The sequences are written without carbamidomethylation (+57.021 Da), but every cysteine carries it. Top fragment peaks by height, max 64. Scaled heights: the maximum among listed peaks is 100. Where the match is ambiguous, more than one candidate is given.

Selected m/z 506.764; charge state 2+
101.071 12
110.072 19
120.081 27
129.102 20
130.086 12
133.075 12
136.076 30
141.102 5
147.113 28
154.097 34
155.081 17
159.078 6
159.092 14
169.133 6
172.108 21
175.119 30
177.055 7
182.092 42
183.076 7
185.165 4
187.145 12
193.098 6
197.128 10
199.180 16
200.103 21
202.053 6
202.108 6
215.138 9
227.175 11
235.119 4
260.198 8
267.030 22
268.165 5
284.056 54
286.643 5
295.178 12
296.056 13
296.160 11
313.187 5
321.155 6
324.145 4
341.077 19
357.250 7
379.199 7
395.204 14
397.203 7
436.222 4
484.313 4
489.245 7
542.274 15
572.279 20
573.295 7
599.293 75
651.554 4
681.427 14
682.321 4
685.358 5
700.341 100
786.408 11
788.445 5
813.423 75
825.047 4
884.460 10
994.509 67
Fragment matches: 175.119 = y1, 395.204 = y3, 542.274 = y4, 599.293 = y5, 700.341 = y6, 813.423 = y7, 884.460 = y8, 200.103 = b2, 313.187 = b3, 321.155 = y2-NH3, 182.092 = b2-H2O, 183.076 = b2-NH3, 295.178 = b3-H2O, 296.160 = b3-NH3, 397.203 = b4-NH3, 101.071 = a1, 172.108 = a2, 159.078 = internal TG, 187.145 = internal LT-CO, 197.128 = internal LT-H2O, 215.138 = internal LT, 120.081 = imm. F, 136.076 = imm. Y
ID: QALTGFGYR
Certainty: secure
Lower-ranked matches: none close
Modifications: none; Elemental formula: C46H69N13O13; Calculated mass: 1011.5138 Da; Explained intensity: 51%; Backbone bonds with an ion: 7 of 8; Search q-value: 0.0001; From protein: Programmed cell death protein 6 (pdcd6, Q7T3D5); Taxon: Danio rerio; Order not fixed by the main ion series: G7-Y8

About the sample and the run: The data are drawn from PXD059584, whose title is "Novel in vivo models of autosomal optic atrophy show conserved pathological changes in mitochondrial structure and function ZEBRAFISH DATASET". Sample species: Danio rerio. The study tests how loss of Opa1, the gene behind autosomal optic atrophy, affects mitochondrial proteins in vivo, using zebrafish opa1 crispant larvae. Heads of opa1 crispant and buffer-injected control larvae at about 123 hours post fertilisation were compared by label-free proteomics. enzyme=trypsin. Instrument used: Q Exactive. Fragment peaks have been charge-reduced to 1+ wherever their charge could be determined.